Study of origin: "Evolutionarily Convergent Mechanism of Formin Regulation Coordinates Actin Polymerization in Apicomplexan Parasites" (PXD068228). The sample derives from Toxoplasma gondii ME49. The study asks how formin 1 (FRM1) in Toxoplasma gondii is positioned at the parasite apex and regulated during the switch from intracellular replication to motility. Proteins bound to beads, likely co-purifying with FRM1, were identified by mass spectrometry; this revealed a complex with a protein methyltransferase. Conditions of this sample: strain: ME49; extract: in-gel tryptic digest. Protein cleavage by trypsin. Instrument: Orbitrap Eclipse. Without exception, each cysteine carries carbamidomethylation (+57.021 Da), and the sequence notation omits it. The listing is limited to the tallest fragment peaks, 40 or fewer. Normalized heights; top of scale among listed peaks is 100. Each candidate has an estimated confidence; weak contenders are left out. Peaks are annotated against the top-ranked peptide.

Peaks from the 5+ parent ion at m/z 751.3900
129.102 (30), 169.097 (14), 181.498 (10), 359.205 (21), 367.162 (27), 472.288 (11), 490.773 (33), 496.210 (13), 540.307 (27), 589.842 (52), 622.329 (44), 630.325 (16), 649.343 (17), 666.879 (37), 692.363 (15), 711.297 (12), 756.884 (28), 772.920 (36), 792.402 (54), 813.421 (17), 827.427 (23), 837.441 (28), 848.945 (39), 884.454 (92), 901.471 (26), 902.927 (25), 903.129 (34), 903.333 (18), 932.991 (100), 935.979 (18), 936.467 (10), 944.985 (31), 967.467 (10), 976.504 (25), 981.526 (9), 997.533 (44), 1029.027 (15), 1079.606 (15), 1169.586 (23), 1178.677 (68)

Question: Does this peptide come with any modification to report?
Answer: Negative.

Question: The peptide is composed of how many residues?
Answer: The peptide is 34 residues long.

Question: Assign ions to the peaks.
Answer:
169.097,int PA
359.205,y3
367.162,int PGPD
472.288,y4
490.773,b8++
496.210,int PGPDE
540.307,b9++
589.842,b10++
622.329,y17+++
630.325,b17+++
666.879,b12++
692.363,y12++
756.884,y13++
772.920,b14++
792.402,y14++
827.427,y7
837.441,b15++
848.945,y15++
884.454,y8
901.471,b16++
932.991,y17++
935.979,b17-H2O++
936.467,b17-NH3++
944.985,b17++
976.504,y18++
997.533,y9
1029.027,b19++
1079.606,b9
1178.677,b10

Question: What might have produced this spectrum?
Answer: KQLCLSLHVVPGPDEQSPALAEEEKLGPEEIPSR - 0.99

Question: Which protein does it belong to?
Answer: Tryptophan--tRNA ligase, cytoplasmic (TGME49_288360, A0A125YPR4), residues 228 to 261; the same sequence is also encoded elsewhere (other genes: 1).

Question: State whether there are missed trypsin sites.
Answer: 2 left uncut: after K1 and K25.

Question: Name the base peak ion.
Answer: The peak at m/z 932.991 comes from y17++, that is, the last 17 residues (PALAEEEKLGPEEIPSR), charge 2+.

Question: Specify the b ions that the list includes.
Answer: b8, b9, b10, b12, b14, b15, b16, b17 and b19.